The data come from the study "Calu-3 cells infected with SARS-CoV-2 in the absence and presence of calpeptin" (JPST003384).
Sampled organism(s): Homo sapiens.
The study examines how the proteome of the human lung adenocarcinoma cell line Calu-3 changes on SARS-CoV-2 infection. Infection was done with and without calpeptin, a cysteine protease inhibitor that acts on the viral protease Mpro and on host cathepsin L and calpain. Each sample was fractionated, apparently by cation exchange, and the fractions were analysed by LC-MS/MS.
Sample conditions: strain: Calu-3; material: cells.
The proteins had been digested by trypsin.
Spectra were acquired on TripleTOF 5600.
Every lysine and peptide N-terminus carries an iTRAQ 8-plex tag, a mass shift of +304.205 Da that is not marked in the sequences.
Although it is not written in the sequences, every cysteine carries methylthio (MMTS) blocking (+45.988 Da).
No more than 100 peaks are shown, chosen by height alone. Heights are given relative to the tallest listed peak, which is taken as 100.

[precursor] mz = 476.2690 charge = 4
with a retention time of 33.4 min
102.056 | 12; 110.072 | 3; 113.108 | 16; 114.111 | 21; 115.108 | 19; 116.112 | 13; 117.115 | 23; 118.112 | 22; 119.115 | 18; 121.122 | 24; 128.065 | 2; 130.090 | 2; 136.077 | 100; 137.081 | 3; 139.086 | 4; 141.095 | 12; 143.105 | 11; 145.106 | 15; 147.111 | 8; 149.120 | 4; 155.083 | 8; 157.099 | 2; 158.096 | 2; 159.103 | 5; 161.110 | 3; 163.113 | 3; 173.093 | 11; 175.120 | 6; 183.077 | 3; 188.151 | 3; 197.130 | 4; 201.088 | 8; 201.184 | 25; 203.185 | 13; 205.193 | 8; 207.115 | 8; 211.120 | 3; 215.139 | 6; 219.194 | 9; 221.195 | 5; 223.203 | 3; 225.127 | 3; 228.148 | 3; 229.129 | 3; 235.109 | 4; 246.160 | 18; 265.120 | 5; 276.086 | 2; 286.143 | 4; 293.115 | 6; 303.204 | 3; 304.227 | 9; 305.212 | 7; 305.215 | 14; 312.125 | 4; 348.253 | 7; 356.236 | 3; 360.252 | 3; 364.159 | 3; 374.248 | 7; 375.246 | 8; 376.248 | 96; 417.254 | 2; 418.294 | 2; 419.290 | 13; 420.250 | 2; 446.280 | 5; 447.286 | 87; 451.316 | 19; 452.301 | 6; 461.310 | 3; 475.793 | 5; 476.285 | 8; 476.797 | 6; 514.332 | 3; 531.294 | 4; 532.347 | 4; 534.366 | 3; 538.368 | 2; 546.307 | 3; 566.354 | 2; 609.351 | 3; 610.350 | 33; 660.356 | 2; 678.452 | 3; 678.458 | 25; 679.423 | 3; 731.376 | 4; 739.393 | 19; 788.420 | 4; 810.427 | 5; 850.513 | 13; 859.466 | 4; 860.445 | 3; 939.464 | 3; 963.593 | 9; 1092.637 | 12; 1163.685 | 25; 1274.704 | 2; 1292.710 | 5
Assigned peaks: y1 451.316, y3 678.458, y5 850.513, y6 963.593, y7 1092.637, y8 1163.685, y9 1292.710, b1 376.248, b2 447.286, b3 610.350, b4 739.393, b5 810.427, b6 939.464, y9-H2O 1274.704, a1 348.253, a2 419.290, internal-EA-CO 173.093, internal-EA-H2O 183.077, internal-EA 201.088, internal-AY 235.109, internal-YE-CO 265.120, internal-YE 293.115, imm E 102.056, imm Y 136.077, intact tag 305.212, reporter 113.108, reporter 114.111, reporter 115.108, reporter 116.112, reporter 117.115, reporter 118.112, reporter 119.115, reporter 121.122, imm Y isotope 137.081
Suggested sequence: AAYEAELGDARK (almost certain, 99%)
Chemical formula: C69[13C]14H136N22[15N]2O26; Monoisotopic mass: 1901.0468 Da; Error: +0.0 ppm; Share of listed intensity explained: 66%; Backbone bonds with an ion: 9 of 11; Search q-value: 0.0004; Protein: Prelamin-A/C (LMNA, P02545); Protein's organism: Homo sapiens; Precursor neutral mass: 1901.047 Da; Residues whose order the peaks leave open: G8-D9, A10-R11